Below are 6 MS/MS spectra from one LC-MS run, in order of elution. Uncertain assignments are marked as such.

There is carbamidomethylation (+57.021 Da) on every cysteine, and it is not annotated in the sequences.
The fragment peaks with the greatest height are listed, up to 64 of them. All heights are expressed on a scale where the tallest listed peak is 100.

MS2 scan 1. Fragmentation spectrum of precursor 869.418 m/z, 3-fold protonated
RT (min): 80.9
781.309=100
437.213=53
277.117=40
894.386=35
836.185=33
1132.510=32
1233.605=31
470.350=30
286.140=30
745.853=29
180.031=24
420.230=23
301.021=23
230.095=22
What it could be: {"LKDGIFEVLATNGDTHLGGDDFDR with an M+1 precursor": "55%", "LKDGIFEVLATN[+0.9840]GDTHLGGDDFDR": "5%"}
Marked peaks for the first candidate:
781.309=100 y7
437.213=53 y3
277.117=40 internal-FE
894.386=35 y8
836.185=33 unknown
1132.510=32 y10
1233.605=31 unknown
470.350=30 unknown
286.140=30 internal-DGI
745.853=29 unknown
180.031=24 unknown
420.230=23 unknown
301.021=23 unknown
230.095=22 unknown

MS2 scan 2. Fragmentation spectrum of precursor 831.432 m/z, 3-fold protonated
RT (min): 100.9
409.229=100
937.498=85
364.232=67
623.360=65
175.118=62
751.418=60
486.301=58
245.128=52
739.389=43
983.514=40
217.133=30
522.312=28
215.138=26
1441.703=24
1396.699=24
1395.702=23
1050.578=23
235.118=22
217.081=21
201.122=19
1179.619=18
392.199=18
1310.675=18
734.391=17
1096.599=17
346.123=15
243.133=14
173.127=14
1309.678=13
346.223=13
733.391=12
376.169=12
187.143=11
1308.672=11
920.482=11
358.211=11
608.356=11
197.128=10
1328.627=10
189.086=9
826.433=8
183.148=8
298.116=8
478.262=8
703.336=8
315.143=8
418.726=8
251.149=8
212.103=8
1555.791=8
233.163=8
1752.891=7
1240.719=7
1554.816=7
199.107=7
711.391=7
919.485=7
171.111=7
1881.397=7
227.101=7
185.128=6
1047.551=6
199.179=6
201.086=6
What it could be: {"LLHPFMPFISEEIWQTLPHR with an M+1 precursor": "99%"}
Molecular formula: C119H175N29O28S | Explained intensity: 84% | Bonds covered: 15 of 19 | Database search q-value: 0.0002
Marked peaks:
409.229=100 y3
937.498=85 y7
364.232=67 b3
623.360=65 y5
175.118=62 y1
751.418=60 y6
486.301=58 unknown
245.128=52 internal-PF
739.389=43 b6
983.514=40 b8
217.133=30 internal-PF-CO
522.312=28 y4
215.138=26 internal-TL
1441.703=24 b12
1396.699=24 y11 M+1
1395.702=23 y11
1050.578=23 y8
235.118=22 internal-HP
217.081=21 internal-SE
201.122=19 internal-IS
1179.619=18 y9
392.199=18 y3-NH3
1310.675=18 y10 M+2
734.391=17 y6-NH3
1096.599=17 b9
346.123=15 internal-SEE
243.133=14 internal-EI
173.127=14 internal-IS-CO
1309.678=13 y10 M+1
346.223=13 b3-H2O
733.391=12 unknown
376.169=12 internal-PFM
187.143=11 internal-TL-CO
1308.672=11 y10
920.482=11 y7-NH3
358.211=11 internal-PFI
608.356=11 b5
197.128=10 internal-TL-H2O
1328.627=10 unknown
189.086=9 internal-SE-CO
826.433=8 unknown
183.148=8 unknown
298.116=8 unknown
478.262=8 unknown
703.336=8 unknown
315.143=8 internal-WQ
418.726=8 b7(2+)
251.149=8 internal-LH
212.103=8 unknown
1555.791=8 unknown
233.163=8 unknown
1752.891=7 y14
1240.719=7 unknown
1554.816=7 b13
199.107=7 unknown
711.391=7 unknown
919.485=7 y7-H2O
171.111=7 unknown
1881.397=7 unknown
227.101=7 unknown
185.128=6 unknown
1047.551=6 unknown
199.179=6 a2
201.086=6 unknown

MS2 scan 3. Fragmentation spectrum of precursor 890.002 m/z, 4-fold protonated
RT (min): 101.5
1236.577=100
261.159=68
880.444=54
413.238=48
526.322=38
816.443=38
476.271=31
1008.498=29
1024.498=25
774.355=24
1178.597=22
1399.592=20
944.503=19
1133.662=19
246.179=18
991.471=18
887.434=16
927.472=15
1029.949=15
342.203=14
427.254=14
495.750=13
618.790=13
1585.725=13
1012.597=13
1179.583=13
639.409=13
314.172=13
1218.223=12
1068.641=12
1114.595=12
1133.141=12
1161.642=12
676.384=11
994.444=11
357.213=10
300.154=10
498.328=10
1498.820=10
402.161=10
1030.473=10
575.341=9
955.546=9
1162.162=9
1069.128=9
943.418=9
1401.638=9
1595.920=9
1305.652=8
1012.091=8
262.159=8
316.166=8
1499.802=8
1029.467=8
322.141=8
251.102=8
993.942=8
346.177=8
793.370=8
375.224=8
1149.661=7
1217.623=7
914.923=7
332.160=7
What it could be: {"LVEAIIKPFKLDEVKDALLEIGIQGM[+15.9949]TVTEVK with an M+1 precursor": "99%"}
Molecular formula: C162H275N37O49S | Explained intensity: 48% | Bonds covered: 18 of 31 | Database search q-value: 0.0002
Marked peaks:
1236.577=100 unknown
261.159=68 unknown
880.444=54 y8
413.238=48 b4
526.322=38 b5
816.443=38 y8-CH4SO
476.271=31 y4
1008.498=29 y9
1024.498=25 unknown
774.355=24 unknown
1178.597=22 y11
1399.592=20 unknown
944.503=19 y9-CH4SO
1133.662=19 unknown
246.179=18 y2
991.471=18 y9-NH3
887.434=16 unknown
927.472=15 unknown
1029.949=15 unknown
342.203=14 b3
427.254=14 internal-EAII
495.750=13 y9-H2O(2+)
618.790=13 unknown
1585.725=13 unknown
1012.597=13 b18(2+) M+1
1179.583=13 unknown
639.409=13 b6
314.172=13 internal-EAI
1218.223=12 b22(2+)
1068.641=12 b19(2+)
1114.595=12 unknown
1133.141=12 b20(2+)
1161.642=12 unknown
676.384=11 y6
994.444=11 unknown
357.213=10 y3-H2O
300.154=10 internal-VEA
498.328=10 a5
1498.820=10 unknown
402.161=10 unknown
1030.473=10 unknown
575.341=9 y5
955.546=9 b17(2+)
1162.162=9 unknown
1069.128=9 unknown
943.418=9 unknown
1401.638=9 unknown
1595.920=9 b14
1305.652=8 unknown
1012.091=8 b18(2+)
262.159=8 unknown
316.166=8 unknown
1499.802=8 unknown
1029.467=8 unknown
322.141=8 unknown
251.102=8 unknown
993.942=8 unknown
346.177=8 unknown
793.370=8 unknown
375.224=8 y3
1149.661=7 unknown
1217.623=7 unknown
914.923=7 unknown
332.160=7 unknown

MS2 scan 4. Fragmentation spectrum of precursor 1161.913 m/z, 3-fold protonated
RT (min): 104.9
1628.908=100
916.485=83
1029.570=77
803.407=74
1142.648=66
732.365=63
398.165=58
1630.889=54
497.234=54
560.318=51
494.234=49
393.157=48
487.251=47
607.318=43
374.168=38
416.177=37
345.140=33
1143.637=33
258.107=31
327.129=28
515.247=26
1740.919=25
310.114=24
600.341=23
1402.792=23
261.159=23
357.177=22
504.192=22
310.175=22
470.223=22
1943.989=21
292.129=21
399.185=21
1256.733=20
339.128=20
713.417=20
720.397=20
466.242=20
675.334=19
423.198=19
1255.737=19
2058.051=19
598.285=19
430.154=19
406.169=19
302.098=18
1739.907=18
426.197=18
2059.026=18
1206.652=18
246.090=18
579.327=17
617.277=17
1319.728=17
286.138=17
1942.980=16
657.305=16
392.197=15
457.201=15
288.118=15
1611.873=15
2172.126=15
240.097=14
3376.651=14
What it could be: {"GTADAVYQNMFLIDGEQPEFLLILAGDHIYK with an M+2 precursor": "90%"}
Molecular formula: C160H241N37O48S | Explained intensity: 68% | Bonds covered: 13 of 30 | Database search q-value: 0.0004
Marked peaks:
1628.908=100 y14
916.485=83 y8
1029.570=77 y9
803.407=74 y7
1142.648=66 y10
732.365=63 y6
398.165=58 b5-H2O
1630.889=54 unknown
497.234=54 b6-H2O
560.318=51 y4
494.234=49 unknown
393.157=48 internal-NMF
487.251=47 a6
607.318=43 unknown
374.168=38 internal-PEF
416.177=37 b5
345.140=33 b4
1143.637=33 unknown
258.107=31 internal-EQ
327.129=28 b4-H2O
515.247=26 b6
1740.919=25 unknown
310.114=24 internal-GDH
600.341=23 internal-PEFLL
1402.792=23 unknown
261.159=23 internal-FL
357.177=22 internal-ADAV
504.192=22 unknown
310.175=22 y2
470.223=22 unknown
1943.989=21 unknown
292.129=21 internal-YQ
399.185=21 unknown
1256.733=20 y11 M+1
339.128=20 unknown
713.417=20 internal-PEFLLI
720.397=20 unknown
466.242=20 unknown
675.334=19 unknown
423.198=19 internal-GDHI
1255.737=19 y11
2058.051=19 y18
598.285=19 unknown
430.154=19 internal-DGEQ
406.169=19 internal-YQN
302.098=18 internal-DGE
1739.907=18 unknown
426.197=18 unknown
2059.026=18 unknown
1206.652=18 unknown
246.090=18 internal-NM
579.327=17 unknown
617.277=17 unknown
1319.728=17 unknown
286.138=17 internal-DAV
1942.980=16 unknown
657.305=16 unknown
392.197=15 internal-MFL
457.201=15 unknown
288.118=15 internal-TAD
1611.873=15 y14-NH3
2172.126=15 unknown
240.097=14 internal-EQ-H2O
3376.651=14 unknown

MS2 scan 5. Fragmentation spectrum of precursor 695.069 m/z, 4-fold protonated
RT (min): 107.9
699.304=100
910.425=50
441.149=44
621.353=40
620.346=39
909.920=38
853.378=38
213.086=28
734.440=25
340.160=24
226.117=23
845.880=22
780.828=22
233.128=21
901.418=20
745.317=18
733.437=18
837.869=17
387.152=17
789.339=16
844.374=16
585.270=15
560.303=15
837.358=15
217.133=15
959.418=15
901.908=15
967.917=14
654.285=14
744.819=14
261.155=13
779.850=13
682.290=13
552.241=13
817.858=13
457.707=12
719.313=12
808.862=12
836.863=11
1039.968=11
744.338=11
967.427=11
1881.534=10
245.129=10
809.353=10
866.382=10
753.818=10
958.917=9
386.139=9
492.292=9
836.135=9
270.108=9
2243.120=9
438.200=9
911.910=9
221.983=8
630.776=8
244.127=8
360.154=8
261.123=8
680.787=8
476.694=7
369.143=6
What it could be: {"FPDPGANPYLAFSAMLMAGLDGIENK and a calcium ion in place of two protons (+37.947 Da), position not fixed by the fragments": "40%"}
Marked peaks:
699.304=100 b7
910.425=50 y17(2+) M+1
441.149=44 unknown
621.353=40 unknown
620.346=39 unknown
909.920=38 y17(2+)
853.378=38 y16(2+)
213.086=28 unknown
734.440=25 unknown
340.160=24 internal-PGAN
226.117=23 internal-PGA
845.880=22 unknown
780.828=22 unknown
233.128=21 unknown
901.418=20 y17-NH3(2+)
745.317=18 unknown
733.437=18 unknown
837.869=17 unknown
387.152=17 unknown
789.339=16 unknown
844.374=16 y16-H2O(2+)
585.270=15 b6
560.303=15 y5
837.358=15 unknown
217.133=15 a2
959.418=15 b9
901.908=15 unknown
967.917=14 unknown
654.285=14 unknown
744.819=14 unknown
261.155=13 y2
779.850=13 unknown
682.290=13 b7-NH3
552.241=13 internal-PDPGAN
817.858=13 y15(2+)
457.707=12 unknown
719.313=12 unknown
808.862=12 y15-H2O(2+)
836.863=11 unknown
1039.968=11 y19(2+)
744.338=11 y14(2+)
967.427=11 unknown
1881.534=10 unknown
245.129=10 b2
809.353=10 y15-NH3(2+)
866.382=10 unknown
753.818=10 unknown
958.917=9 unknown
386.139=9 unknown
492.292=9 unknown
836.135=9 unknown
270.108=9 internal-DPG
2243.120=9 unknown
438.200=9 unknown
911.910=9 unknown
221.983=8 unknown
630.776=8 unknown
244.127=8 y2-NH3
360.154=8 b3
261.123=8 unknown
680.787=8 unknown
476.694=7 unknown
369.143=6 unknown

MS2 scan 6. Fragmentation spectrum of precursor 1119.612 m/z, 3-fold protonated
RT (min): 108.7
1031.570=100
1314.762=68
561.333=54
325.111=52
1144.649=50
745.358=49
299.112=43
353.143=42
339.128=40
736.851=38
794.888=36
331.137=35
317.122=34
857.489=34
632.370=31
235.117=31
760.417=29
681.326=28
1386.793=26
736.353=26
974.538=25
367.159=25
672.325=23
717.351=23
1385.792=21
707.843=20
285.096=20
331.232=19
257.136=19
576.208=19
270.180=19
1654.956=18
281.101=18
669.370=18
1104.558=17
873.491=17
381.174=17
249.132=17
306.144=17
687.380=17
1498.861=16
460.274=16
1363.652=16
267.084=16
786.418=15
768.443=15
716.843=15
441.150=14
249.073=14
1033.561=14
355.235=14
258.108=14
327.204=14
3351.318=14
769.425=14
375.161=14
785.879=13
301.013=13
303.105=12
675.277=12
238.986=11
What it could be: {"QPPPPGLVASCQEAGVIGVLAGIIGTIQATEALK with an M+1 precursor": "90%"}
Molecular formula: C149H251N39O46S | Explained intensity: 44% | Bonds covered: 16 of 33 | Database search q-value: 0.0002
Marked peaks:
1031.570=100 y10
1314.762=68 y13
561.333=54 y5
325.111=52 unknown
1144.649=50 y11
745.358=49 unknown
299.112=43 unknown
353.143=42 unknown
339.128=40 unknown
736.851=38 unknown
794.888=36 unknown
331.137=35 unknown
317.122=34 unknown
857.489=34 b9
632.370=31 y6
235.117=31 unknown
760.417=29 y7
681.326=28 unknown
1386.793=26 y14 M+1
736.353=26 unknown
974.538=25 y9
367.159=25 unknown
672.325=23 unknown
717.351=23 unknown
1385.792=21 y14
707.843=20 unknown
285.096=20 unknown
331.232=19 y3
257.136=19 unknown
576.208=19 unknown
270.180=19 internal-GLV
1654.956=18 y17
281.101=18 unknown
669.370=18 b7-H2O
1104.558=17 b11
873.491=17 y8
381.174=17 unknown
249.132=17 unknown
306.144=17 b3-NH3
687.380=17 b7
1498.861=16 y15
460.274=16 y4
1363.652=16 unknown
267.084=16 unknown
786.418=15 unknown
768.443=15 b8-H2O
716.843=15 unknown
441.150=14 unknown
249.073=14 unknown
1033.561=14 unknown
355.235=14 internal-LAGI
258.108=14 internal-EAG
327.204=14 unknown
3351.318=14 unknown
769.425=14 b8-NH3
375.161=14 unknown
785.879=13 unknown
301.013=13 unknown
303.105=12 unknown
675.277=12 unknown
238.986=11 unknown

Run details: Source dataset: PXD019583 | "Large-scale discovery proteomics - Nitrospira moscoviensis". The biological source of the sample is Nitrospira moscoviensis. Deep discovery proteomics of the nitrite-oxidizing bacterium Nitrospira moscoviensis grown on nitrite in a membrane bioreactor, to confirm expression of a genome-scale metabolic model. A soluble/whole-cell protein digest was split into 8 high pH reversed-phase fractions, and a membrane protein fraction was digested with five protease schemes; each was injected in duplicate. Sample conditions: run type: fraction series; strain: M-1; genome: NZ_CP011801.1; material: cells; medium: NOB mineral salts medium with nitrite; setting: membrane bioreactor, steady state; extract: soluble protein fraction, high pH reversed-phase fractionated; fraction: high pH fraction 8. Digestion: trypsin. Acquired on Q Exactive.